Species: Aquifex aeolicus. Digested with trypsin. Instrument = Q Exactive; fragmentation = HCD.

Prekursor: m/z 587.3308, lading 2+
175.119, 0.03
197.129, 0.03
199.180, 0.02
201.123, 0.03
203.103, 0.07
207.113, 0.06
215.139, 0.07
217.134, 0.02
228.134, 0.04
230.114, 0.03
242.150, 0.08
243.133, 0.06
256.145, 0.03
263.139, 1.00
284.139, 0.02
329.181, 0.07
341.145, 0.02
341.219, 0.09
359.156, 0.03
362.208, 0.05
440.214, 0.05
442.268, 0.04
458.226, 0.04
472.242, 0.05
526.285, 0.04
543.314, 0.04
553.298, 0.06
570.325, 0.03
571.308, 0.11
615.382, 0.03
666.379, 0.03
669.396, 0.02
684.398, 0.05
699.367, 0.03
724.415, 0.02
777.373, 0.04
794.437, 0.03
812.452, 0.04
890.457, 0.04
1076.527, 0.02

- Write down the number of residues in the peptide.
  Residue count: 11.

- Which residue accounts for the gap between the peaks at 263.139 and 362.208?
  Here the gap is 99.069, a match for valine (V) with its residue mass of 99.068.

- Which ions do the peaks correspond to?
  {"y2": 263.139, "b6": 571.308, "int. VIQ": 341.219, "int. IQ": 242.150, "a2": 215.139, "int. TGAV": 329.181, "b6-H2O": 553.298, "b2": 243.133, "b5": 472.242, "y3": 362.208, "b7": 684.398, "a6": 543.314, "int. QV": 228.134, "b8": 812.452, "int. ETGA": 359.156, "b7-H2O": 666.379, "int. TGA": 230.114, "b8-H2O": 794.437, "int. VP": 197.129}

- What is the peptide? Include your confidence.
  LETGAVIQVPF (confidence 0.99)

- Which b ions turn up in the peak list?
  b2, b5, b6, b7 and b8.

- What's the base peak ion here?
  You are looking at y2 at m/z 263.139, which corresponds to the last 2 residues (PF), charge 1+.

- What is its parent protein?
  Elongation factor P (efp, O67376), residues 157 to 167.

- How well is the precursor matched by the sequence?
  The theoretical m/z is 587.3293, which gives an error of +2.5 ppm.